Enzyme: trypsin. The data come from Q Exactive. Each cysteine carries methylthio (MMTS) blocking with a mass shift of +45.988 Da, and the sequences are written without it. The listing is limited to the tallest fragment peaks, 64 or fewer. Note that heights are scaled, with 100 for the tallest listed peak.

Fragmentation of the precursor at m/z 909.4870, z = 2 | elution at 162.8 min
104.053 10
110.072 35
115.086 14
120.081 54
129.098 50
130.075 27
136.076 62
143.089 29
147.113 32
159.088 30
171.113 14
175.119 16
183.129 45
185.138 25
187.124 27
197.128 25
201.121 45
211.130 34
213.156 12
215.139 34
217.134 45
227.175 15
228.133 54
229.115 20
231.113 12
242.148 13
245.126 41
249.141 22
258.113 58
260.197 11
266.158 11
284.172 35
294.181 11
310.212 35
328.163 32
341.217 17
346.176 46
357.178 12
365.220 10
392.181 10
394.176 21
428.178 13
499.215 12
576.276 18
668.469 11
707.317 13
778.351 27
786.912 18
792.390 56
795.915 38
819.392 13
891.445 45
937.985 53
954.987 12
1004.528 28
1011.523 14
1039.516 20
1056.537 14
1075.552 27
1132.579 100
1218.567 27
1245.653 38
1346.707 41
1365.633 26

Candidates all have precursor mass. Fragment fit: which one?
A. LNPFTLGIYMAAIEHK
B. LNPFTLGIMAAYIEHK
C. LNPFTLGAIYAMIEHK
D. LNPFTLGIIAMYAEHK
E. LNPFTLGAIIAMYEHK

The answer is E, LNPFTLGAIIAMYEHK. b and y ions matched: 8 for A, 8 for B, 10 for C, 9 for D and 13 for E.

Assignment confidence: 0.99
Peak annotations:
  104.053 imm M
  110.072 imm H
  120.081 imm F
  136.076 imm Y
  147.113 y1
  228.133 b2
  242.148 int(LGA)
  266.158 y2-H2O
  284.172 y2
  328.163 int(PFT-H2O)
  346.176 int(PFT)
  576.276 y4
  707.317 y5
  778.351 y6
  786.912 y14-H2O(2+)
  795.915 y14(2+)
  891.445 y7
  1004.528 y8
  1075.552 y9
  1132.579 y10
  1245.653 y11
  1346.707 y12